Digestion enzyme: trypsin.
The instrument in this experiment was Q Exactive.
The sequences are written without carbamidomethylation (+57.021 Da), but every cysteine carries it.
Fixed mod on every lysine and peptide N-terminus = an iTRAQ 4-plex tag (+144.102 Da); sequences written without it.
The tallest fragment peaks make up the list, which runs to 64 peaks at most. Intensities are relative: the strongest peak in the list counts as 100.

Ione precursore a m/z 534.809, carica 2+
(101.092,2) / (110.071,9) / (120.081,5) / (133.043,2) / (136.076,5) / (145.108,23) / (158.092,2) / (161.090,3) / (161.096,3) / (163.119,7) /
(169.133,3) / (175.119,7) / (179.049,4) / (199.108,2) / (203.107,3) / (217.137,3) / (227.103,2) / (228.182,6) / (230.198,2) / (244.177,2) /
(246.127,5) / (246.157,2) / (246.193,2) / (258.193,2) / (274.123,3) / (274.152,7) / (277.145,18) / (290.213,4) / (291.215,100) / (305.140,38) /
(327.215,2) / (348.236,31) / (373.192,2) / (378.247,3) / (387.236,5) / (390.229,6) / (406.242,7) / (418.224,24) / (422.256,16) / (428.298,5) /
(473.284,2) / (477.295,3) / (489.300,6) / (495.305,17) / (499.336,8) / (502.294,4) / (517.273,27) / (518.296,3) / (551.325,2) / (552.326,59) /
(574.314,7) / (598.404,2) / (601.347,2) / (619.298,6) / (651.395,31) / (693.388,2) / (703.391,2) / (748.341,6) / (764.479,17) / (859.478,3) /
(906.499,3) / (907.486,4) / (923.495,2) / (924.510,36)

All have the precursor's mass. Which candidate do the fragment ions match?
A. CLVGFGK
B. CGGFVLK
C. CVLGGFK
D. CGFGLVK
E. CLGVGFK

A
How many b and y ions match? 9 for A, 3 for B, 6 for C, 3 for D and 7 for E.

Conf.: firm
Identified fragments: {"291.215": "y1", "348.236": "y2", "495.305": "y3", "552.326": "y4", "651.395": "y5", "764.479": "y6", "305.140": "b1", "418.224": "b2", "574.314": "b4", "477.295": "y3-18", "277.145": "a1", "390.229": "a2", "489.300": "a3", "120.081": "immonium F", "133.043": "immonium C(cam)", "145.108": "whole tag"}